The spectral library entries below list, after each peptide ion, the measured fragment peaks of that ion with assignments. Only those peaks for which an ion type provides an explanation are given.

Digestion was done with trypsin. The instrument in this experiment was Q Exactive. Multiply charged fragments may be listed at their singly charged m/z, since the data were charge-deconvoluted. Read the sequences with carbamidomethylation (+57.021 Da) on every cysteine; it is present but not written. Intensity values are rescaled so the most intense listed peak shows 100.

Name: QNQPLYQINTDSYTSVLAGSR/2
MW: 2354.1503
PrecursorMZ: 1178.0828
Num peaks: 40
101.071 38 a1
136.075 28 immonium Y
175.119 15 y1
183.148 42 int(PL-CO)
211.143 35 int(PL)
225.098 28 b2-H2O
226.081 66 b2-NH3
243.108 59 b2
262.149 11 y2
292.128 18 int(YQ)
319.171 35 y3
339.201 11 int(QPL)
353.155 46 b3-H2O
354.139 100 b3-NH3
371.166 51 b3
374.206 20 int(PLY)
390.207 48 y4
451.192 54 b4-NH3
502.265 41 int(QPLY)
503.292 53 y5
563.292 7 b5-H2O
564.277 35 b5-NH3
602.353 7 y6
615.345 12 int(PLYQI)
689.387 20 y7
727.343 14 b6-NH3
744.366 6 b6
790.436 33 y8
855.393 7 b7-NH3
953.506 7 y9
992.995 6 y18(2+)
1040.531 40 y10
1155.546 13 y11
1256.614 13 y12
1370.644 59 y13
1483.742 29 y14
1594.735 7 y15-NH3
1774.821 17 y16
1984.960 7 y18
2095.026 11 y19-H2O
Conf.: secure, 99%

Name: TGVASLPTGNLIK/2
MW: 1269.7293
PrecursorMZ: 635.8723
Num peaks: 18
129.102 16 y1-H2O
130.086 7 y1-NH3
147.112 10 y1
159.076 32 b2
240.134 10 b3-H2O
258.144 44 b3
370.170 10 int(PTGN)
371.725 8 y7(2+)
398.200 4 b5-H2O
483.251 19 int(PTGNL)
544.342 9 y5
596.334 13 int(PTGNLI)
645.384 6 y6
725.414 7 y7-NH3
742.443 100 y7
855.515 7 y8
942.554 20 y9
1013.584 22 y10
Conf.: secure, 99%